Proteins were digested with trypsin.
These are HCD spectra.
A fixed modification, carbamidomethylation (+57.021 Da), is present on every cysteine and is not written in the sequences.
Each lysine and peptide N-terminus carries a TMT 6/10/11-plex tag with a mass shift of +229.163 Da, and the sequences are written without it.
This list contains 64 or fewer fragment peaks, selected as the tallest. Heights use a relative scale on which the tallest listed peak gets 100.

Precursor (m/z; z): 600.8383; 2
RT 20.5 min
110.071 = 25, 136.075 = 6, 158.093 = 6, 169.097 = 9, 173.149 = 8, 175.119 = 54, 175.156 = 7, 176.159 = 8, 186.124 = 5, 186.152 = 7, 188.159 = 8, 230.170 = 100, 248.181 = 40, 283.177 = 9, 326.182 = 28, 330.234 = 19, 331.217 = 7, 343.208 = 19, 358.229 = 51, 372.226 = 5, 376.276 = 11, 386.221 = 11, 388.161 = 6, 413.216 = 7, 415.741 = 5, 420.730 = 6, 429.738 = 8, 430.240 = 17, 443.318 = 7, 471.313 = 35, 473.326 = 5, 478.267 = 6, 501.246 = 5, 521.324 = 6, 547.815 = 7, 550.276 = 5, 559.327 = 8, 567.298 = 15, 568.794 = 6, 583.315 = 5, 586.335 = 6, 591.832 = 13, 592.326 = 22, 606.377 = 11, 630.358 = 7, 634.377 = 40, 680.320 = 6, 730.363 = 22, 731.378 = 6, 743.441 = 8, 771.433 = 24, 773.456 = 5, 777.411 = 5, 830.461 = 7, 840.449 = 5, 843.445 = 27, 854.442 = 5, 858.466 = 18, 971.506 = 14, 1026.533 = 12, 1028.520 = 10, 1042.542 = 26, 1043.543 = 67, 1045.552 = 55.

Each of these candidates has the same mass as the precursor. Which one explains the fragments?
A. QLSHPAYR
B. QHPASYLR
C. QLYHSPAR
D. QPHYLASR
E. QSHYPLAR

Answer: C

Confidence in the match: 0.99
Fragment assignments: tag ion (230.170); y1 (175.119); b1 (358.229); b3 (634.377); b2 (471.313); y3-NH3 (326.182); y7 (843.445); Imm-H (110.071); b4 (771.433); prec-NH3++ (592.326); y6 (730.363); y3 (343.208); a1 (330.234); b5 (858.466); y4 (430.240); y5 (567.298); prec-H2O++ (591.832); a3 (606.377); b4++ (386.221); int. PA (169.097); a4 (743.441); b5++ (429.738); y4-NH3 (413.216); a2 (443.318); b5-H2O++ (420.730); Imm-Y (136.075); b6++ (478.267); int. YHS (388.161); y1-NH3 (158.093); int. LYHS (501.246); b5-H2O (840.449); y5-NH3 (550.276)